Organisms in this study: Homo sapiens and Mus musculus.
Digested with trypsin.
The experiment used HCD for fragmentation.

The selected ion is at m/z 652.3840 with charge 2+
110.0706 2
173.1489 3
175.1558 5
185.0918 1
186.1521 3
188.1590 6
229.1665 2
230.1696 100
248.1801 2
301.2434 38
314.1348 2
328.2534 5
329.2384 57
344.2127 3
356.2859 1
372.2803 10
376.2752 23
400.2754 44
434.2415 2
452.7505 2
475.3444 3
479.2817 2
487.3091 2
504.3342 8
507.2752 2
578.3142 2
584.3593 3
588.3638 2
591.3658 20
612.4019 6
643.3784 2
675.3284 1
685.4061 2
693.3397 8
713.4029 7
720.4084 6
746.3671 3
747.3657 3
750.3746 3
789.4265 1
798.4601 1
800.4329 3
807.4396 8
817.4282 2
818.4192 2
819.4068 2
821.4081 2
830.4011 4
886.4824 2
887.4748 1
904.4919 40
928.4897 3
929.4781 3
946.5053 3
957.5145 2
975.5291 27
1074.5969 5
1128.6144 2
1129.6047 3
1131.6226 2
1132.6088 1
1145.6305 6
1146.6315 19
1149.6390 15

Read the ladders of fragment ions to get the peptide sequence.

At charge 2+, a precursor m/z of 652.3840 gives a neutral mass of 1302.753 Da.

y ladder, read from the C-terminal end, beginning with water plus a proton (19.018):
y1 376.2752: +357.2574 = K(+229.16)
y2 504.3342: +128.0590 = Q
y3 591.3658: +87.0316 = S
y4 720.4084: +129.0426 = E
y5 807.4396: +87.0312 = S
y6 904.4919: +97.0523 = P
y7 975.5291: +71.0372 = A
Gap from the last y ion to MH+: 328.23 = V with the terminal +229.16

b ladder from the N-terminus, baseline proton = 1.007:
b1 329.2384: +328.2311 = V with the terminal +229.16
b2 400.2754: +71.0370 = A
b4 584.3593: +184.0839 = a gap that may be P + S (this step gives no order)
b5 713.4029: +129.0436 = E
b6 800.4329: +87.0300 = S
b7 928.4897: +128.0568 = Q
Spacing between the final b ion and MH+ minus water: 357.26 = K(+229.16)

For the matched peptide, [TMT6plex]-VAPSESQK[TMT6plex], the calculated mass is 1302.755 Da.

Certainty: secure
Matched peaks: y1 at 376.2752 | y2 at 504.3342 | y3 at 591.3658 | y4 at 720.4084 | y5 at 807.4396 | y6 at 904.4919 | y6^2 at 452.7505 | y7 at 975.5291 | b1 at 329.2384 | b2 at 400.2754 | b4 at 584.3593 | b5 at 713.4029 | b6 at 800.4329 | b7 at 928.4897 | y2-17 at 487.3091 | y5-18 at 789.4265 | y6-18 at 886.4824 | y6-17 at 887.4748 | y7-18 at 957.5145 | a1 at 301.2434 | a2 at 372.2803 | a5 at 685.4061 | parent-18^2 at 643.3784 | internal-PS at 185.0918 | internal-PSE at 314.1348 | intact tag at 230.1696